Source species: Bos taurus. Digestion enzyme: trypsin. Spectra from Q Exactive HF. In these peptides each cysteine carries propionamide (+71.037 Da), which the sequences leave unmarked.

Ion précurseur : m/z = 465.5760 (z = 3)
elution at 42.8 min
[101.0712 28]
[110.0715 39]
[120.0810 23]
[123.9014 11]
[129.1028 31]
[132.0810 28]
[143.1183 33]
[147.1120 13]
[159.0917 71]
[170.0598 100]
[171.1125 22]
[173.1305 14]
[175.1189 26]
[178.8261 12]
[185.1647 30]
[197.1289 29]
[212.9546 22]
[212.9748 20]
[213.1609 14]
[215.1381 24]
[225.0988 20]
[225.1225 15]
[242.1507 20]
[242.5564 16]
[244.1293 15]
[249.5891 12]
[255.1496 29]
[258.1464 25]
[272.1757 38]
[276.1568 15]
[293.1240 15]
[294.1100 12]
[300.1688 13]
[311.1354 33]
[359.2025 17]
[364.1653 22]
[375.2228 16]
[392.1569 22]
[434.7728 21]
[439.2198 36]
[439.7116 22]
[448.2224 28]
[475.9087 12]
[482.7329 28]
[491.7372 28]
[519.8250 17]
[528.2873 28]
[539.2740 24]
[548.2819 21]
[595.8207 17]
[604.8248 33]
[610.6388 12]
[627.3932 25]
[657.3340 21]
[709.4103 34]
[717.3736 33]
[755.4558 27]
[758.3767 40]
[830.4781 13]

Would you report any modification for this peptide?
No, there is none to report.

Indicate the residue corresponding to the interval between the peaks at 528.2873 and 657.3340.
Here the gap is 129.0467, a match for glutamate (E) with its residue mass of 129.0426.

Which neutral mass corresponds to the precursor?
Neutral mass = 3 × (m/z − 1.00728) = 1393.706 Da.

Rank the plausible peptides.
WLLSHTEQQPR, probability 0.99

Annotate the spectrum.
159.09: imm W
758.38: y6
110.07: imm H
272.18: y2
439.22: y7-18^2
604.82: y10^2
255.15: y2-17
482.73: y8-18^2
101.07: imm Q
448.22: y7^2
491.74: y8^2
528.29: y4
175.12: y1
539.27: y9-18^2
439.71: y7-17^2
548.28: y9^2
657.33: y5
595.82: y10-18^2
300.17: b2

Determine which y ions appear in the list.
y1, y2, y4, y5, y6, y7, y8, y9 and y10.

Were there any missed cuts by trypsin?
Missed cleavages: none.

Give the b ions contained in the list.
b2.

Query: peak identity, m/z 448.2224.
The ion y7^2 gives the peak at m/z 448.2224; it corresponds to the last 7 residues (HTEQQPR), charge 2+.